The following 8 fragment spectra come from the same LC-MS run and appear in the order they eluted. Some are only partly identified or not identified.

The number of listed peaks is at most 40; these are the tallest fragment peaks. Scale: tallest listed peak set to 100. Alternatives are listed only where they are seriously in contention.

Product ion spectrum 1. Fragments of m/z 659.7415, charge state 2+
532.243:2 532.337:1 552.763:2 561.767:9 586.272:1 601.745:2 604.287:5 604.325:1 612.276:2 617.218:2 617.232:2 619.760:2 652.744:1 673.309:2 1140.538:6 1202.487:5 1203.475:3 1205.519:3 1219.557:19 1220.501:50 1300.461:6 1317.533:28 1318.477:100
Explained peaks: y5-18 at 586.272 | y5 at 604.287 | b5-98 at 617.218 | y6-98 at 673.309 | p at 1318.477
Leading candidate: S[+79.9663]RSHS[+79.9663]PMSNR 0.35; else SRS[+79.9663]HS[+79.9663]PMSNR 0.20
Too few site-determining ions to place the modification firmly.

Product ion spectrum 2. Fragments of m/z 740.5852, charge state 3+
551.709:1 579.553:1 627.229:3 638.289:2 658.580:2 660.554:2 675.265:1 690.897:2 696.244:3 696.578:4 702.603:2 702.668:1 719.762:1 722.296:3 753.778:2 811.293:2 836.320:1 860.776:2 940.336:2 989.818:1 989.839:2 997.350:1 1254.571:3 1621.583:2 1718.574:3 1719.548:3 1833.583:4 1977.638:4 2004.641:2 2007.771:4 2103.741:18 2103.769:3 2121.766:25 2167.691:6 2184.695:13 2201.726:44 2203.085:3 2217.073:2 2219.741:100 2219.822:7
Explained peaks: y12-98^2+ at 753.778 | y13-98^2+ at 811.293 | y7 at 836.320 | y16-98^2+ at 940.336 | y17-98^2+ at 997.350 | y13-98 at 1621.583 | y13 at 1719.548 | y14 at 1833.583 | y16 at 1977.638 | p at 2219.741
Leading candidate: QNGSNDS[+79.9663]DRY[+79.9663]SDNEEDSK 0.30; else QNGSNDSDRY[+79.9663]S[+79.9663]DNEEDSK 0.25; else QNGSNDS[+79.9663]DRYS[+79.9663]DNEEDSK 0.20; else QNGSNDSDRY[+79.9663]SDNEEDS[+79.9663]K 0.05
Too few site-determining ions to place the modification firmly.

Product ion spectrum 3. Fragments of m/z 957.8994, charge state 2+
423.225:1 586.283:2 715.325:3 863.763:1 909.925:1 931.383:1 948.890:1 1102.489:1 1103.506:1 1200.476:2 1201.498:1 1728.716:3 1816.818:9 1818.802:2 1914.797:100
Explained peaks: b7 at 586.283 | b8 at 715.325 | y8 at 931.383 | p-18^2+ at 948.890 | y11-98 at 1102.489 | y11 at 1200.476 | p at 1914.797
Leading candidate: AGLESGAEPGDGDS[+79.9663]DTTKK 0.25; else AGLESGAEPGDGDSDT[+79.9663]TKK 0.15; else AGLESGAEPGDGDSDTT[+79.9663]KK 0.15
Too few site-determining ions to place the modification firmly.

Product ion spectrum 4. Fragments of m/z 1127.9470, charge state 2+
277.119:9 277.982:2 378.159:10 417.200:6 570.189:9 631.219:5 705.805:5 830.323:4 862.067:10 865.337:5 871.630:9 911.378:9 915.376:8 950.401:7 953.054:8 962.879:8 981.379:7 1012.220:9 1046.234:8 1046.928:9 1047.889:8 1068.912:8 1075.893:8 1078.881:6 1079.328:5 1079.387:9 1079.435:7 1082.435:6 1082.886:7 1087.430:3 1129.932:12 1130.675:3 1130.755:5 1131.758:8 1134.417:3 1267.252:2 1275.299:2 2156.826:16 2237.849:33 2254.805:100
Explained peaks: y3 at 277.119 | y4 at 378.159 | b15-18^2+ at 830.323 | b9 at 915.376 | b18-17^2+ at 981.379 | b19^2+ at 1046.928 | y10 at 1082.435
Leading candidate: RSGPTDDGEEEMEEDTVTNGS 0.90
Cleavages seen: 5 of 20

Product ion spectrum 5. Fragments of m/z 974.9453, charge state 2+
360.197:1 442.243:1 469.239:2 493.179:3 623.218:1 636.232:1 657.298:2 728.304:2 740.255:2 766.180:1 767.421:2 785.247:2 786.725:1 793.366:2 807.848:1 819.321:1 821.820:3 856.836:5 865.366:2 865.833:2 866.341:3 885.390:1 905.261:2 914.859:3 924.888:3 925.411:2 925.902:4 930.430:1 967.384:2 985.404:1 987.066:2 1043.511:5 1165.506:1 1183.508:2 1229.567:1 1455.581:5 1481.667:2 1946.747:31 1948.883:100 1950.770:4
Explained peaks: y3 at 360.197 | y4-17 at 442.243 | b5 at 469.239 | y17-18^2+ at 930.430 | y8-18 at 967.384 | y8 at 985.404 | b11-18 at 1043.511 | y10-18 at 1165.506 | y10 at 1183.508 | p at 1948.883
Leading candidate: APAQTPAEPTPGY[+79.9663]EVGQR 0.40; else APAQTPAEPT[+79.9663]PGYEVGQR 0.20
Too few site-determining ions to place the modification firmly.

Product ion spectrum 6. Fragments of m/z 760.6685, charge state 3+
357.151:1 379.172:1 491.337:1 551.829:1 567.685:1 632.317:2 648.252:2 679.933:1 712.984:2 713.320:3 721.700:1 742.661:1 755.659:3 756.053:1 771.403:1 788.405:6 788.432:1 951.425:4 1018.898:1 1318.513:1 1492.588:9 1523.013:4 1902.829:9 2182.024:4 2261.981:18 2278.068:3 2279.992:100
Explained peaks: b4 at 379.172 | b7 at 632.317 | b9 at 788.405 | y11 at 1492.588 | p at 2279.992
Leading candidate: GSPHPGVGVPTY[+79.9663]Y[+79.9663]NHPEALK 0.50

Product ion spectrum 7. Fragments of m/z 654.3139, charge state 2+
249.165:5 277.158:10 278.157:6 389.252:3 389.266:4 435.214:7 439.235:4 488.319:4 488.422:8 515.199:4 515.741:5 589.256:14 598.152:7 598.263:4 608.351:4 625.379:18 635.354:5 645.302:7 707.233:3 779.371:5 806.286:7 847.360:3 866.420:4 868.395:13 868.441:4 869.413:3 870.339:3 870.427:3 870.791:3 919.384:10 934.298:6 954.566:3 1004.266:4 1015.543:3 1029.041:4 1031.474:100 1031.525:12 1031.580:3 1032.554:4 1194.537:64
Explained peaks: b2 at 277.158 | y3 at 389.252 | y4 at 488.319 | y8-17^2+ at 589.256 | y5-17 at 608.351 | y5 at 625.379 | p-18^2+ at 645.302 | b6 at 919.384 | y7 at 1031.474 | y8 at 1194.537
Leading candidate: IYYY[+79.9663]HVITR 0.95
Cleavages seen: 5 of 8

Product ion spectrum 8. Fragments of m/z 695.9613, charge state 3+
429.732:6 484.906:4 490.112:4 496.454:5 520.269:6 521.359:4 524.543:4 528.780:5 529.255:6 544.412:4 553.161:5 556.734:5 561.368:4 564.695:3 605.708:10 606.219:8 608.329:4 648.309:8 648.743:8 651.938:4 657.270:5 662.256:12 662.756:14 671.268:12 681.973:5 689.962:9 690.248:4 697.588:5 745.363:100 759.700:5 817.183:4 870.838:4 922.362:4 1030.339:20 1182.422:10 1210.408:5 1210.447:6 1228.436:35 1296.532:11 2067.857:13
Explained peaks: y7^2+ at 429.732 | y9-17^2+ at 520.269 | y9^2+ at 528.780 | b10-18^2+ at 605.708 | b10-17^2+ at 606.219 | y5 at 648.309 | b11-18^2+ at 662.256 | b11-17^2+ at 662.756 | b11^2+ at 671.268 | p-18^3+ at 689.962 | y6 at 745.363 | y14-17^2+ at 870.838 | b8 at 1030.339 | b10-18 at 1210.408 | b10 at 1228.436
Leading candidate: DRGPMY[+79.9663]DDPTLPEGWTR 0.90
Cleavages seen: 4 of 16

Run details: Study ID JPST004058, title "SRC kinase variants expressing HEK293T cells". The sample is from Homo sapiens. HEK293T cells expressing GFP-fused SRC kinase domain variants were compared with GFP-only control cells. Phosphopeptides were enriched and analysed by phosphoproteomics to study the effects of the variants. Conditions of this sample: strain: HEK293T; material: cell lysate; extract: TiO2 phosphopeptide enrichment. Digestion: trypsin.